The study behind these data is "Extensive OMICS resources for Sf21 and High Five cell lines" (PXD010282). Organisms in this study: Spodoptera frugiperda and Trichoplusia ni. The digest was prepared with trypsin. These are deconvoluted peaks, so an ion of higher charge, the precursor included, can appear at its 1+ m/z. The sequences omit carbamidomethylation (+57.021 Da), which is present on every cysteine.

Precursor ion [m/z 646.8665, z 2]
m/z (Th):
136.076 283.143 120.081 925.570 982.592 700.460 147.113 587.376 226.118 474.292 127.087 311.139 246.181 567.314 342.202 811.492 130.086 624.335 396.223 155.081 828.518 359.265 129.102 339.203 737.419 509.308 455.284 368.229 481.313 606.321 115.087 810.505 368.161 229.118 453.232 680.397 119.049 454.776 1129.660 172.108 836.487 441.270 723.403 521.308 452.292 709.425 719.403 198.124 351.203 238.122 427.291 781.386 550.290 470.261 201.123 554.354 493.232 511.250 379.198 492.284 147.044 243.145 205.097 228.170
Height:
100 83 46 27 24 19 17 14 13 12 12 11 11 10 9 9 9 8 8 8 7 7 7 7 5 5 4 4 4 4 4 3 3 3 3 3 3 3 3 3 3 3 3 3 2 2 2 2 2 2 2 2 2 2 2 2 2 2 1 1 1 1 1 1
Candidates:
1. YFGPQLLDIVK | 0.99
Formula: C63H97N13O16
Explained intensity: 87%
Backbone bonds with an ion: 10 of 10
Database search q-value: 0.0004
Protein match: DNA-directed RNA polymerase II subunit RPB7 (LOC118275870, A0A2H1V319)
Protein positions: 17-27
Residues the ladder does not order: none
Assignments:
y1: 147.113
y2: 246.181
y3: 359.265
y4: 474.292
y5: 587.376
y6: 700.460
y7: 828.518
y8: 925.570
y9: 982.592
y10: 1129.660
b2: 311.139
b3: 368.161
y1-H2O: 129.102
y1-NH3: 130.086
y2-H2O: 228.170
y7-H2O: 810.505
y7-NH3: 811.492
y8-NH3 2+: 454.776
a2: 283.143
int(GP-CO): 127.087
int(GP): 155.081
int(PQ-CO): 198.124
int(LD-CO): 201.123
int(FG): 205.097
int(PQ): 226.118
int(LD): 229.118
int(PQL): 339.203
int(LLD): 342.202
int(GPQL): 396.223
int(LDIV): 441.270
int(LLDI): 455.284
int(QLLD): 470.261
int(PQLLD): 567.314
int(PQLLDI): 680.397
Imm-F: 120.081
Imm-Y: 136.076